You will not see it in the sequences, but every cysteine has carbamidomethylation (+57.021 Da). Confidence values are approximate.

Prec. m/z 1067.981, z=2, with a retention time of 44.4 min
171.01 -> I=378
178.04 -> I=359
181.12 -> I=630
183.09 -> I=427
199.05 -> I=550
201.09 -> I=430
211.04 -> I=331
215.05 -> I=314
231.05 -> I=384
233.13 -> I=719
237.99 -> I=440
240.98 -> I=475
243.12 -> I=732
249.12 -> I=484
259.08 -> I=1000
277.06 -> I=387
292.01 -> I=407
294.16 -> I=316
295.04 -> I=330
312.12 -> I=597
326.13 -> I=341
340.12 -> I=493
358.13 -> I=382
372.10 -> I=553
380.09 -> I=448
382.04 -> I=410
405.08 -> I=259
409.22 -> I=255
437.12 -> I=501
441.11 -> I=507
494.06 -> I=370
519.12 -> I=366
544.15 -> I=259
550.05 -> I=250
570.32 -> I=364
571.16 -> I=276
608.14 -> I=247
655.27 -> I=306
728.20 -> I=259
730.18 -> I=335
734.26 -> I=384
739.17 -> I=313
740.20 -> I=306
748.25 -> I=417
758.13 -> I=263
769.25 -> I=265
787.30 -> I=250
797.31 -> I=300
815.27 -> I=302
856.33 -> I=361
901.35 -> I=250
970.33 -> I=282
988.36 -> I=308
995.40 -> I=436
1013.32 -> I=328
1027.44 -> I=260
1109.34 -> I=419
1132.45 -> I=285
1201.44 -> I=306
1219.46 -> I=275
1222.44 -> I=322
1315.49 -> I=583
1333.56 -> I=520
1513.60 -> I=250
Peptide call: LYQGGPGGGGGSGSSGGPTIEEVD
Certainty: highly likely
Mods: none; Formula: C88H135N25O37; Calculated monoisotopic mass: 2133.9451 Da; Matched intensity: 27%; Cleavages seen: 11 of 23; Measured neutral mass: 2133.947 Da; Stretches of unproven order: L1-Y2, P6-G8, G13-S14, P18-E22, V23-D24
Peak assignments:
b2-H2O 259.08
y2 233.13
b17 1333.56
a2 249.12
b2 277.06
b5 519.12
b8 730.18
b12 988.36
b7-H2O 655.27
b14 1132.45
b12-H2O 970.33
b15 1219.46
b9-H2O 769.25
b13-H2O 1027.44
b3 405.08
b11 901.35
b19-H2O 1513.60
b9 787.30

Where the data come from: The digesting enzyme was trypsin. The fragmentation method was HCD. Fragments were measured at unit resolution, so match them within 0.5 m/z.